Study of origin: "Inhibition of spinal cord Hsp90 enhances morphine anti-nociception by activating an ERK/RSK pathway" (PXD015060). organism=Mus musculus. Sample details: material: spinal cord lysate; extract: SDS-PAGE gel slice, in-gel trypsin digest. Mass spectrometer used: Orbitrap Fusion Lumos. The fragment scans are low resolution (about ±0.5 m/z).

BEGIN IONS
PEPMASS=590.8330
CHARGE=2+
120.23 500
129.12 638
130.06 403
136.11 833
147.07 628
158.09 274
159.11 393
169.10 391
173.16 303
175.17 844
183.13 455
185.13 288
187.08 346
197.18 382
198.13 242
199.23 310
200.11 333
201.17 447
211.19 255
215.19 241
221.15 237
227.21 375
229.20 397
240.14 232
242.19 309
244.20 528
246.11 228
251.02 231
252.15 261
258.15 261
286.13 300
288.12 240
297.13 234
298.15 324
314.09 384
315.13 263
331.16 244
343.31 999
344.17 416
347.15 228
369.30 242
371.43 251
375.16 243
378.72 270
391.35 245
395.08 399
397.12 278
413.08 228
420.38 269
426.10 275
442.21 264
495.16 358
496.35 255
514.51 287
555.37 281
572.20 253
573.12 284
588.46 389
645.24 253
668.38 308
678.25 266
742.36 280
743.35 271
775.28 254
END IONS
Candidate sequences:
1. [Ammonia-loss]-QDAQSLLVPVK (99%)
Mods: ammonia loss on the N-terminus
Mass error: +1.3 ppm
Share of listed intensity explained: 21%
Cleavages seen: 9 of 10
Protein: Alpha-aminoadipic semialdehyde synthase, mitochondrial (Aass, Q99K67)
Location: 323-333
Annotation:
129.12: y(1)-18
147.07: y(1)
199.23: a(2)
227.21: b(2)
246.11: y(2)
298.15: b(3)
343.31: y(3)
426.10: b(4)
442.21: y(4)
555.37: y(5)
668.38: y(6)